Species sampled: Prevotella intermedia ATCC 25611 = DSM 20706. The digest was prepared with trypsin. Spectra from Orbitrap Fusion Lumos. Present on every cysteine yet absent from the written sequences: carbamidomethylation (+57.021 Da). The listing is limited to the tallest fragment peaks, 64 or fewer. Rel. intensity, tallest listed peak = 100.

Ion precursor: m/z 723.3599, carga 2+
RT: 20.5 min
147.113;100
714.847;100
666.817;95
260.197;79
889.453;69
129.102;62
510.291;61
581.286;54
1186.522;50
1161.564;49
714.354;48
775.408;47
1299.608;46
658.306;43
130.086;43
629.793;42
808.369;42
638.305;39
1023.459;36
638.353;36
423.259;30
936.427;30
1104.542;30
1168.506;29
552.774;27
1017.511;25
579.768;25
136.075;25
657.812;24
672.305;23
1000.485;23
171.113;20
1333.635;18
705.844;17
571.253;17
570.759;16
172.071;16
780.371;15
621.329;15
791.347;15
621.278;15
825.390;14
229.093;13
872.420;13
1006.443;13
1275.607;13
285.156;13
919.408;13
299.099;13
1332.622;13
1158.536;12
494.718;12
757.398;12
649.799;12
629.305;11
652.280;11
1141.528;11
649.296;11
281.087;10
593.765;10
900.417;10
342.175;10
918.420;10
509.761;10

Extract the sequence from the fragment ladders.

With a charge of 2+, the precursor at m/z 723.3599 amounts to 1444.705 Da as a neutral molecule.

y-ion ladder, read starting at the C-terminus, from H2O plus a proton (19.018):
y1 147.113: +128.095 = K
y2 260.197: +113.084 = L/I
y3 423.259: +163.062 = Y
y4 510.291: +87.032 = S
y5 638.353: +128.062 = Q
y6 775.408: +137.055 = H
y7 889.453: +114.045 = N
y8 1017.511: +128.058 = Q
y9 1104.542: +87.031 = S
y10 1161.564: +57.022 = G
y11 1275.607: +114.043 = N
y12 1332.622: +57.015 = G
Subtracting the last y ion from MH+: 113.09 = L/I

b ions in order from the N-terminus, measured from a proton (1.007):
b2 171.113: +170.106 = a gap that fits A + V, or G + L/I (order open)
b3 285.156: +114.043 = N
b4 342.175: +57.019 = G
b? 808.369: +466.194 = unidentified residues
b? 936.427: +128.058 = Q
b? 1023.459: +87.032 = S
b? 1186.522: +163.063 = Y
b? 1299.608: +113.086 = L/I
Beyond the last b ion, up to the whole peptide (MH+, less water): 128.09 = K

The peptide comes out as LGNGSQNHQSYLK, calculated mass 1444.706 Da. Caveat: nothing in these steps tells L from I.

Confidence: 0.99
Matched peaks: 147.113: y1; 260.197: y2; 423.259: y3; 510.291: y4; 638.353: y5; 775.408: y6; 889.453: y7; 1017.511: y8; 1104.542: y9; 552.774: y9^2; 1161.564: y10; 581.286: y10^2; 1275.607: y11; 638.305: y11^2; 1332.622: y12; 666.817: y12^2; 171.113: b2; 285.156: b3; 342.175: b4; 808.369: b8; 936.427: b9; 1023.459: b10; 1186.522: b11; 593.765: b11^2; 1299.608: b12; 129.102: y1-H2O; 130.086: y1-NH3; 621.329: y5-NH3; 757.398: y6-H2O; 872.420: y7-NH3; 1000.485: y8-NH3; 629.305: y11-H2O^2; 629.793: y11-NH3^2; 657.812: y12-H2O^2; 658.306: y12-NH3^2; 791.347: b8-NH3; 918.420: b9-H2O; 919.408: b9-NH3; 1168.506: b11-H2O; 780.371: a8; 714.354: precursor-H2O^2; 714.847: precursor-NH3^2; 172.071: internal GN; 229.093: internal GNG; 136.075: imm. Y; 1333.635: y12 isotope